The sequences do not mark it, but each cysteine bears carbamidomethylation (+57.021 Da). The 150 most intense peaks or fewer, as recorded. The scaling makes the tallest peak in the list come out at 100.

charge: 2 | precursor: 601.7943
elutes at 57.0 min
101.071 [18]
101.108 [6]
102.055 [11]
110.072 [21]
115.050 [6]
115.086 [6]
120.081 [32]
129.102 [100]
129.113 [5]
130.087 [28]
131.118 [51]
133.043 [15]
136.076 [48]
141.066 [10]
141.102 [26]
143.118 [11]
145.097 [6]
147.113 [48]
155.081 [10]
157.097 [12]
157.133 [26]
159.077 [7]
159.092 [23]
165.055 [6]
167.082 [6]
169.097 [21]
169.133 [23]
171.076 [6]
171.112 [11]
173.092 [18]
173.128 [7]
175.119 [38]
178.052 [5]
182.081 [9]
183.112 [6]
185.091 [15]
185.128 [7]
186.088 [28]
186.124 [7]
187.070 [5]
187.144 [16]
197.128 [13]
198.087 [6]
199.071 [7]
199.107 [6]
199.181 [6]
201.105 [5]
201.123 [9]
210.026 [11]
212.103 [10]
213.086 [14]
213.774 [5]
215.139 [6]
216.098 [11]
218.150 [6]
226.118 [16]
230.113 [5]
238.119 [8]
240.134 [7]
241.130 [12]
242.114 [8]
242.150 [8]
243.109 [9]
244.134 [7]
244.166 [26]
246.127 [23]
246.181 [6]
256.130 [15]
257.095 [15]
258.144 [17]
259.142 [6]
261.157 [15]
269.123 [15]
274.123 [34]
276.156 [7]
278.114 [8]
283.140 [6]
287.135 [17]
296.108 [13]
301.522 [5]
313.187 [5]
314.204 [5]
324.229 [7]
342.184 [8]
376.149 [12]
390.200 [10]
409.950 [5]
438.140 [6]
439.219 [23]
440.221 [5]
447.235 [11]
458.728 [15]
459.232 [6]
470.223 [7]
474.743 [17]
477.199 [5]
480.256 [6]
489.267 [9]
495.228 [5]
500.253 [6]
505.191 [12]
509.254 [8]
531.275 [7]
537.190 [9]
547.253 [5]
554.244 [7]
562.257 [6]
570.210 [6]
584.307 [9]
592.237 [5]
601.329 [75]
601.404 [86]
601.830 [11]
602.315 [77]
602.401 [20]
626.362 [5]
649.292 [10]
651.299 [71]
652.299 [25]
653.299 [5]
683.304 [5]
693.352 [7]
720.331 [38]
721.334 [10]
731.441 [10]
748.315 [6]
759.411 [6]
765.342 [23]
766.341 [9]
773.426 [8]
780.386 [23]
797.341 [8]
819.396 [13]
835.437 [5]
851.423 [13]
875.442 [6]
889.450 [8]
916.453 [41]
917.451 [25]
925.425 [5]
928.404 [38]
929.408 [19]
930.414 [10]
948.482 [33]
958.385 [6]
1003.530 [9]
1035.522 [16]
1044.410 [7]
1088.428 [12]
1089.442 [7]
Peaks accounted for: y1 147.113 | y2 261.157 | y3 447.235 | y4 562.257 | y5 649.292 | y6 720.331 | y7 819.396 | y8 916.453 | y8^2 458.728 | y9^2 509.254 | b2 115.050 | b3 186.088 | b4 287.135 | y1-H2O 129.102 | y1-NH3 130.087 | y9-H2O^2 500.253 | b4-H2O 269.123 | a4 259.142 | imm(K) 101.108 | imm(W) 159.092 | y8^2 iso1 459.232 | y6 iso1 721.334 | y8 iso1 917.451
Call: GGATPVASDWNK
Certainty: confident
Chemical formula: C52H79N15O18 | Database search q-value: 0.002 | Neutral mass: 1201.574 Da | Order not fixed by the main ion series: none

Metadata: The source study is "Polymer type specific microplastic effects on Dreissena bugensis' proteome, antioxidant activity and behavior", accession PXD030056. Derived from Dreissena rostriformis bugensis. Recorded for this sample: material: digestive gland. Proteolysis was carried out with trypsin. Recorded on Q Exactive HF-X.